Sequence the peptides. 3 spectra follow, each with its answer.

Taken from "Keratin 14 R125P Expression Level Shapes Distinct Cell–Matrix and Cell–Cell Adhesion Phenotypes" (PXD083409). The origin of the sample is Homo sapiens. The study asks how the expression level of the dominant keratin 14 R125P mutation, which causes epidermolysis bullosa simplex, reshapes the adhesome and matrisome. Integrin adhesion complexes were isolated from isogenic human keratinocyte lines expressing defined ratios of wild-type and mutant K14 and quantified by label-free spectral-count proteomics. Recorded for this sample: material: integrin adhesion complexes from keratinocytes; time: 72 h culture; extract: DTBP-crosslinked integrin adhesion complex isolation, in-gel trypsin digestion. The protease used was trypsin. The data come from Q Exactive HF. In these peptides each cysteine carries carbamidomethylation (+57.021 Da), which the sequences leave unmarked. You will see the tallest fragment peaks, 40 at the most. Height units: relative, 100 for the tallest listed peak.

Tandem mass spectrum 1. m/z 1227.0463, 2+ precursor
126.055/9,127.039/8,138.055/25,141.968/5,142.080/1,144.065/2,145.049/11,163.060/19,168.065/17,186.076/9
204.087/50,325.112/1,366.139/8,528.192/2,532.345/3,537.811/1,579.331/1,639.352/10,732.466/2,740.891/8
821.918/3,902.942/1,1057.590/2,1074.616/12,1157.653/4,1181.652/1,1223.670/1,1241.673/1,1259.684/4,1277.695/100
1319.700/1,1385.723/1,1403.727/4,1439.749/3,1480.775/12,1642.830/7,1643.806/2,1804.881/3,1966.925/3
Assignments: Y1 at 1277.695, ox HexNAc at 204.087, ox HexNAc fragment at 138.055, ox HexNAc-2H2O at 168.065, Y0 at 1074.616, Y2 at 1480.775, Y1(2+) at 639.352, ox HexNAc-H2O at 186.076, ox HexHexNAc at 366.139, Y2(2+) at 740.891, Y3 at 1642.830, Y5 at 1966.925, Y3(2+) at 821.918, Y4 at 1804.881, y5 at 532.345, y7 at 732.466, ox Hex2HexNAc at 528.192, ox HexNAc fragment at 144.065, Y0(2+) at 537.811, Y4(2+) at 902.942
ID: LN[Glycan:HexNAc2Hex6]DTVGVTKK
Match confidence: probable, 90%
Other possibilities: n/a
Mods: an N-glycan of composition HexNAc2Hex6 on N2; Precursor mass error: -2.3 ppm; Residues whose order the peaks leave open: L1-D3, T4-V5, G6-K10

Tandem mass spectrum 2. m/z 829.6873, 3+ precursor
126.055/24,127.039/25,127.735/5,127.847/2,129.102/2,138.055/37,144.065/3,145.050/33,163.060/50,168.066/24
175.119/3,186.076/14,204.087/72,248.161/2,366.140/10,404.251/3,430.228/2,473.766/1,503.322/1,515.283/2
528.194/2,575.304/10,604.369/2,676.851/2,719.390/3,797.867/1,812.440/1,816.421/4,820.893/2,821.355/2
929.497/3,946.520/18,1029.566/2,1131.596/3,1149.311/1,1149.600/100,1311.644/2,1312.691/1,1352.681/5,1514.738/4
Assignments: Y1 at 1149.600, ox HexNAc at 204.087, ox HexNAc fragment at 138.055, ox HexNAc-2H2O at 168.066, Y0 at 946.520, ox HexNAc-H2O at 186.076, ox HexHexNAc at 366.140, Y1(2+) at 575.304, Y2 at 1352.681, Y3 at 1514.738, y8-17 at 816.421, y4 at 404.251, ox HexNAc fragment at 144.065, y7 at 719.390, y1-18 at 129.102, y6 at 604.369, y2 at 248.161, ox Hex2HexNAc at 528.194, Y2(2+) at 676.851, y5 at 503.322, Y0(2+) at 473.766
ID: LN[Glycan:HexNAc2Hex7]DTVGVTK
Match confidence: probable, 90%
Other possibilities: n/a
Mods: an N-glycan of composition HexNAc2Hex7 on N2; Precursor mass error: -0.6 ppm; Residues whose order the peaks leave open: L1-N2, G6-V7, T8-K9

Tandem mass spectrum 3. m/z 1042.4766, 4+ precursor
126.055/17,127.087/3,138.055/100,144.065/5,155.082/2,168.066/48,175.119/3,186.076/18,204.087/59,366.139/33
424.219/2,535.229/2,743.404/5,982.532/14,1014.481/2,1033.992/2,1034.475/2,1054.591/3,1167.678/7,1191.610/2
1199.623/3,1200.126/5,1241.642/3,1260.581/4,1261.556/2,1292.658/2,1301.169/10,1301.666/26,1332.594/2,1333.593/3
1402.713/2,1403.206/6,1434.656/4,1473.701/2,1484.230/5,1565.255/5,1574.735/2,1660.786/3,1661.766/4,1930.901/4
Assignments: ox HexNAc fragment at 138.055, ox HexNAc at 204.087, ox HexNAc-2H2O at 168.066, ox HexHexNAc at 366.139, Y1(2+) isotope at 1301.666, ox HexNAc-H2O at 186.076, Y1(2+) at 1301.169, b10 at 1167.678, Y2(2+) isotope at 1403.206, ox HexNAc fragment at 144.065, Y0(2+) isotope at 1200.126, y1 at 175.119, b9 at 1054.591, Y0(2+) at 1199.623, y4 at 535.229, Y2(2+) at 1402.713
ID: KIESINQQLLPLGNISDNMDR, glycosylated (about 1769 Da of glycan, composition uncertain)
Match confidence: probable, 90%
Other possibilities: n/a